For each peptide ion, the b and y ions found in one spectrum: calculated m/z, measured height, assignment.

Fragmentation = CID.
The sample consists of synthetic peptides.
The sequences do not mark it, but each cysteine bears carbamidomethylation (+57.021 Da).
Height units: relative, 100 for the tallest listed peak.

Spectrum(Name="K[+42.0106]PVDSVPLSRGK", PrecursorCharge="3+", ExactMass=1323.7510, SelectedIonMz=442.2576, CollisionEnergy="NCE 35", peakList=[(268.17,1,"b2"),(329.21,100,"y6++"),(367.23,2,"b3"),(383.21,3,"b7++"),(422.26,6,"y8++"),(447.27,8,"y4"),(479.77,3,"y9++"),(482.26,6,"b4"),(483.27,1,"b9++"),(529.30,10,"y10++"),(560.35,9,"y5"),(561.32,3,"b10++"),(569.29,25,"b5"),(577.83,18,"y11++"),(589.83,1,"b11++"),(657.40,43,"y6"),(668.36,24,"b6")])

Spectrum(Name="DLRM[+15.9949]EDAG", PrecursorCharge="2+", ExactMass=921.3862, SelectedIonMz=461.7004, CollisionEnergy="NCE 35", peakList=[(147.08,3,"y2"),(229.12,4,"b2"),(262.10,2,"y3"),(331.15,3,"b5++"),(347.64,3,"y6++"),(385.22,5,"b3"),(388.67,19,"b6++"),(391.15,3,"y4"),(404.19,6,"y7++"),(424.18,100,"b7++"),(532.25,5,"b4"),(538.18,5,"y5"),(661.30,7,"b5"),(694.28,12,"y6"),(776.32,18,"b6")])

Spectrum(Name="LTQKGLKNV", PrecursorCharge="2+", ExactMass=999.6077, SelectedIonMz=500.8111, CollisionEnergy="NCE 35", peakList=[(215.14,31,"b2"),(232.13,28,"y2"),(343.20,10,"b3"),(360.22,17,"y3"),(385.25,57,"b7++"),(393.75,20,"y7++"),(442.27,100,"b8++"),(444.27,55,"y8++"),(471.29,7,"b4"),(473.31,6,"y4"),(528.31,5,"b5"),(530.33,32,"y5"),(641.40,40,"b6"),(658.42,30,"y6"),(769.49,82,"b7"),(786.48,27,"y7"),(883.54,1,"b8"),(887.53,4,"y8")])

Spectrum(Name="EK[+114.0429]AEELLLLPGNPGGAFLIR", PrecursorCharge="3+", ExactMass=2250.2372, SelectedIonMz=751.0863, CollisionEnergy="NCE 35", peakList=[(288.20,1,"y2"),(372.19,1,"b2"),(401.29,2,"y3"),(407.70,1,"b6++"),(415.75,10,"y8++"),(443.22,2,"b3"),(464.24,7,"b7++"),(472.77,3,"y9++"),(520.78,28,"b8++"),(548.36,4,"y4"),(549.81,100,"y11++"),(572.27,3,"b4"),(577.33,54,"b9++"),(606.35,24,"y12++"),(619.39,3,"y5"),(625.85,2,"b10++"),(654.36,6,"b11++"),(662.89,5,"y13++"),(676.41,5,"y6"),(701.31,2,"b5"),(711.39,22,"b12++"),(719.43,3,"y14++"),(733.44,10,"y7"),(759.91,2,"b13++"),(788.42,1,"b14++"),(814.39,4,"b6"),(816.93,2,"b15++"),(830.49,35,"y8"),(840.50,1,"y16++"),(852.45,2,"b16++"),(925.99,3,"b17++"),(927.48,13,"b7"),(940.54,2,"y18++"),(944.53,5,"y9"),(982.53,4,"b18++"),(1001.55,4,"y10"),(1039.07,4,"b19++"),(1040.56,29,"b8"),(1061.60,1,"y19++"),(1098.61,81,"y11"),(1153.65,41,"b9"),(1211.69,3,"y12"),(1421.76,1,"b12")])

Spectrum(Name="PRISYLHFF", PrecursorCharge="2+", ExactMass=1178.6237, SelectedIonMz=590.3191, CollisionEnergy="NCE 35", peakList=[(254.16,2,"b2"),(313.15,16,"y2"),(434.25,100,"b7++"),(450.21,11,"y3"),(454.28,1,"b4"),(507.78,80,"b8++"),(563.30,2,"y4"),(617.34,4,"b5"),(730.42,36,"b6"),(867.48,29,"b7"),(926.48,1,"y7")])

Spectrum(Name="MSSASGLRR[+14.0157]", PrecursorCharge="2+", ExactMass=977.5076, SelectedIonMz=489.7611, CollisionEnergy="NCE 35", peakList=[(189.13,64,"y1"),(219.08,15,"b2"),(258.17,8,"y4++"),(301.69,12,"y5++"),(306.11,6,"b3"),(337.21,12,"y6++"),(345.24,10,"y2"),(377.15,6,"b4"),(380.72,41,"y7++"),(395.70,7,"b8++"),(424.24,46,"y8++"),(458.32,28,"y3"),(464.18,9,"b5"),(515.34,14,"y4"),(521.20,3,"b6"),(602.37,20,"y5"),(634.29,5,"b7"),(673.41,7,"y6"),(760.44,10,"y7"),(790.39,100,"b8"),(847.47,7,"y8")])

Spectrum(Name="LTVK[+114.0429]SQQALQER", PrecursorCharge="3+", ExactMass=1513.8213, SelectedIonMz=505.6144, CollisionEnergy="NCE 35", peakList=[(175.12,1,"y1"),(215.14,11,"b2"),(273.16,2,"y4++"),(304.16,4,"y2"),(308.67,1,"y5++"),(372.70,4,"y6++"),(386.22,4,"b6++"),(432.22,21,"y3"),(436.73,3,"y7++"),(450.25,11,"b7++"),(480.25,15,"y8++"),(485.77,11,"b8++"),(542.31,5,"b9++"),(545.30,25,"y4"),(556.35,8,"b4"),(601.32,17,"y9++"),(606.34,2,"b10++"),(616.34,24,"y5"),(643.38,6,"b5"),(650.85,100,"y10++"),(670.86,1,"b11++"),(701.38,12,"y11++"),(744.40,9,"y6"),(771.44,3,"b6")])

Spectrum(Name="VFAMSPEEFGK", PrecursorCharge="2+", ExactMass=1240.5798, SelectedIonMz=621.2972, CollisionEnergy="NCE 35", peakList=[(204.13,2,"y2"),(247.14,32,"b2"),(318.18,33,"b3"),(351.20,5,"y3"),(449.22,11,"b4"),(480.25,2,"y4"),(498.23,3,"y9++"),(536.25,10,"b5"),(571.76,13,"y10++"),(609.29,2,"y5"),(706.34,44,"y6"),(762.35,1,"b7"),(793.37,71,"y7"),(891.39,4,"b8"),(924.41,38,"y8"),(995.45,100,"y9"),(1038.46,6,"b9"),(1095.48,3,"b10"),(1142.52,3,"y10")])

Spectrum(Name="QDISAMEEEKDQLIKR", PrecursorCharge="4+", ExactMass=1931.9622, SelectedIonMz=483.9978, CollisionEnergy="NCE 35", peakList=[(175.12,2,"y1"),(244.09,2,"b2"),(300.86,2,"y7+++"),(303.21,3,"y2"),(329.22,19,"y5++"),(343.87,3,"y8+++"),(357.18,1,"b3"),(386.74,6,"y6++"),(416.30,5,"y3"),(429.90,10,"y10+++"),(450.78,3,"y7++"),(473.58,32,"y11+++"),(497.26,52,"y12+++"),(515.25,10,"b5"),(526.27,100,"y13+++"),(529.38,2,"y4"),(563.97,27,"y14+++"),(579.83,10,"y9++"),(586.96,2,"b15+++"),(602.31,7,"y15+++"),(638.77,3,"b11++"),(644.35,28,"y10++"),(657.44,1,"y5"),(709.87,6,"y11++"),(745.39,2,"y12++"),(788.90,3,"y13++")])

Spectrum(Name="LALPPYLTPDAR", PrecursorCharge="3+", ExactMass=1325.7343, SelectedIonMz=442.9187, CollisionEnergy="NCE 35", peakList=[(185.13,95,"b2"),(246.16,25,"y2"),(298.21,100,"b3"),(418.22,5,"y7++"),(458.24,15,"y4"),(515.27,15,"y9++"),(571.81,10,"y10++")])